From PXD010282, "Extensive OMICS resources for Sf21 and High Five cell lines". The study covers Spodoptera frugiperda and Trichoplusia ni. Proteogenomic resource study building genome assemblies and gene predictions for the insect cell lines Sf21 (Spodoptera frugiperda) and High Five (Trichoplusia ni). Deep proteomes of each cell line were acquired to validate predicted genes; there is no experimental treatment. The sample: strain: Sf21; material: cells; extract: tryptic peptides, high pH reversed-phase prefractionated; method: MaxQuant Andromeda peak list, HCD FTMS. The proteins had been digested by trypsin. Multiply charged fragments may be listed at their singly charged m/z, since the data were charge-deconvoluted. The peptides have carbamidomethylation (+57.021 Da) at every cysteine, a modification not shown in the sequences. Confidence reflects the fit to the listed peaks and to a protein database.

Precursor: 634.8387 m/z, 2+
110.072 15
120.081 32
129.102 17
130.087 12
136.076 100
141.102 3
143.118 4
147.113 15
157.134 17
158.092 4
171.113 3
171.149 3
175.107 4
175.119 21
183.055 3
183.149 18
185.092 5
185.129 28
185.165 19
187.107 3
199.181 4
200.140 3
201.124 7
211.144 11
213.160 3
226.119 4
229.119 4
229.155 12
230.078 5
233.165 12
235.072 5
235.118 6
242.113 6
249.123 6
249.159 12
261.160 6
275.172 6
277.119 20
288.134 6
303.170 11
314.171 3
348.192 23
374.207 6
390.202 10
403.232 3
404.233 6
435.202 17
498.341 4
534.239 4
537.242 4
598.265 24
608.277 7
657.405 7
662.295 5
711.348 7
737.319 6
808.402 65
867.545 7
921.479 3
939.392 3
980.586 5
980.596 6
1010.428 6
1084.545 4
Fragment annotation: 147.11 y1; 275.17 y3; 435.20 y4; 598.27 y5; 711.35 y6; 808.40 y7; 921.48 y8; 1084.55 y9; 185.13 b2; 348.19 b3; 129.10 y1-H2O; 130.09 y1-NH3; 200.14 y2-H2O; 201.12 y2-NH3; 157.13 a2; 183.15 internal-LP-CO; 211.14 internal-LP; 374.21 internal-YLP; 534.24 internal-PIYC; 662.30 internal-PIYCGA; 136.08 immonium Y
Plausible peptides:
1. LAYLPIYCGAK, 99%
PTMs: only the fixed ones | Monoisotopic mass: 1267.6635 Da | Precursor mass error: -0.5 ppm | Intensity explained: 55% | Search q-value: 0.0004 | Observed mass: 1267.663 Da